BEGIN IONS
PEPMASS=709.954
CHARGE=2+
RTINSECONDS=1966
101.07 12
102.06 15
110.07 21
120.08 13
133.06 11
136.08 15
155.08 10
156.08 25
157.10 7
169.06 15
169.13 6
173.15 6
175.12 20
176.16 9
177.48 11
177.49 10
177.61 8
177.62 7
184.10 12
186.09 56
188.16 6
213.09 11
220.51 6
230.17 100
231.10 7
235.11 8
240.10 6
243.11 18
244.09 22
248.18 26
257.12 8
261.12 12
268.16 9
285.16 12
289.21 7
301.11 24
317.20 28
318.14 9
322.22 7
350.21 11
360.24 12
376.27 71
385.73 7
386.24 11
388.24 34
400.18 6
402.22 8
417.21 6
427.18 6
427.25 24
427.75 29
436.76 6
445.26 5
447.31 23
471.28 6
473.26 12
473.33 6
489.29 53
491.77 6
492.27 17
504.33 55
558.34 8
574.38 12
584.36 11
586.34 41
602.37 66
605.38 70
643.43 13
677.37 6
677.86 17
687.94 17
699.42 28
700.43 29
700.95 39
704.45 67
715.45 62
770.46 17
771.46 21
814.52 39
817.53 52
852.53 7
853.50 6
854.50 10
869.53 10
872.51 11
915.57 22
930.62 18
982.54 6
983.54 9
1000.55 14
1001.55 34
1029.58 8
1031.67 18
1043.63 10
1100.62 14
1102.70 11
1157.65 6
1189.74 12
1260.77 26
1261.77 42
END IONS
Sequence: [+229.1629]-SATIIVTGAK[+229.1629]
P(correct): 0.99
Molecular formula: C58[13C]8H117N13[15N]2O18 | Calculated mass: 1417.8910 Da | Cleavages seen: 9 of 9 | From protein: 4-hydroxy-tetrahydrodipicolinate reductase (dapB, A0ABX6NEU1) | Protein positions: 2-11 | Organism: Oceanidesulfovibrio marinus | Measured neutral mass: 1417.893 Da | Residues the ladder does not order: none
Peak identities: 376.27 -> y1, 447.31 -> y2, 504.33 -> y3, 605.38 -> y4, 704.45 -> y5, 817.53 -> y6, 930.62 -> y7, 1031.67 -> y8, 1102.70 -> y9, 317.20 -> b1, 388.24 -> b2, 489.29 -> b3, 602.37 -> b4, 715.45 -> b5, 814.52 -> b6, 915.57 -> b7, 1043.63 -> b9, 471.28 -> b3-H2O, 584.36 -> b4-H2O, 289.21 -> a1, 360.24 -> a2, 574.38 -> a4, 700.95 -> precursor-H2O++, 230.17 -> cleaved tag

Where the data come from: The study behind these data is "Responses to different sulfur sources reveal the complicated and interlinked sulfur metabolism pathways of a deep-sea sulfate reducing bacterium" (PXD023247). Taxonomy: Oceanidesulfovibrio marinus. The peptides result from digestion with trypsin. Fragmentation was carried out by HCD, with Q Exactive Plus as the instrument.